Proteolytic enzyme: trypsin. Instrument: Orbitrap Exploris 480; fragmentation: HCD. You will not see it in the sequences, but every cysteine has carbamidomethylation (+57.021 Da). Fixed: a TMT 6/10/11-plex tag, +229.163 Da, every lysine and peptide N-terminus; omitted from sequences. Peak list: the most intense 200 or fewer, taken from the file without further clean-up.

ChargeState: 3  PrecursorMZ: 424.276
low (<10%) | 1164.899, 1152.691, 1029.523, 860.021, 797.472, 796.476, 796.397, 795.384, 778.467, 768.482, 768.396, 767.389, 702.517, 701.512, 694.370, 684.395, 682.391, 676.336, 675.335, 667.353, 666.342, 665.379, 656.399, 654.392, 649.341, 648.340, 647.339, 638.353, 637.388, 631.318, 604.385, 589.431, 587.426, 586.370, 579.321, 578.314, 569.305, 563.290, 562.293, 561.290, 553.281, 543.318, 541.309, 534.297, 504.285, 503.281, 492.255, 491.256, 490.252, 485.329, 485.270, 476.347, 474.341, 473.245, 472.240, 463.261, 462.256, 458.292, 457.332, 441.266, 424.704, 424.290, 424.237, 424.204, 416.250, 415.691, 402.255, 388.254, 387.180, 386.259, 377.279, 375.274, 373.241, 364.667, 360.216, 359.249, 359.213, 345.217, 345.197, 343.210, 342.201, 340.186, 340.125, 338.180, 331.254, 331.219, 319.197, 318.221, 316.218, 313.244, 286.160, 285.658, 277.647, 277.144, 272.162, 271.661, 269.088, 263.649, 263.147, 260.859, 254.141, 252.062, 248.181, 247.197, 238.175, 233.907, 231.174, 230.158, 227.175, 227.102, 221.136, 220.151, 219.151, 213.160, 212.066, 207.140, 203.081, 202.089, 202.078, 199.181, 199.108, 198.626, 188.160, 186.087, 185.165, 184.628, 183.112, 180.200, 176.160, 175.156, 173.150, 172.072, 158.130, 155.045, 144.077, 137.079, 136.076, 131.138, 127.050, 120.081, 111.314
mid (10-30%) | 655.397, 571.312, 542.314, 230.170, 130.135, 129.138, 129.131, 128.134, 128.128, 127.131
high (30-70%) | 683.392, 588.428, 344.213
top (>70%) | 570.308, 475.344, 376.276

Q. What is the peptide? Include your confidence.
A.
1) NPEILVK, 99%

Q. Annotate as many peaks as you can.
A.
- 376.276: y1
- 475.344: y2
- 238.175: y2(2+)
- 588.428: y3
- 701.512: y4
- 344.213: b1
- 441.266: b2
- 570.308: b3
- 683.392: b4
- 796.476: b5
- 359.249: y1-17
- 457.332: y2-18
- 553.281: b3-17
- 665.379: b4-18
- 778.467: b5-18
- 316.218: a1
- 542.314: a3
- 655.397: a4
- 768.482: a5
- 185.165: internal-LV-28
- 199.108: internal-PE-28
- 199.181: internal-IL-28
- 213.160: internal-LV
- 227.102: internal-PE
- 227.175: internal-IL
- 340.186: internal-PEI
- 230.170: tag ion
- 127.131: reporter
- 128.128: reporter
- 128.134: reporter
- 129.131: reporter
- 129.138: reporter
- 130.135: reporter
- 131.138: reporter
- 231.174: tag ion M+1
- 345.217: b1 M+1
- 377.279: y1 M+1
- 476.347: y2 M+1
- 543.318: a3 M+1
- 571.312: b3 M+1
- 589.431: y3 M+1
- 656.399: a4 M+1
- 684.395: b4 M+1
- 702.517: y4 M+1
- 797.472: b5 M+1

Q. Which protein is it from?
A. Transcription termination/antitermination protein NusA (nusA, A0A1N7MSJ5, Chryseobacterium gambrini), residues 282 to 288; the same sequence is also encoded elsewhere (other genes: 1).

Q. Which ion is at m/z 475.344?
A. The annotation at m/z 475.344 is y2, which stands for the last 2 residues (VK), charge 1+.

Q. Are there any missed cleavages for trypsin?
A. It has none.

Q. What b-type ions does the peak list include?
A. b1, b2, b3, b4 and b5.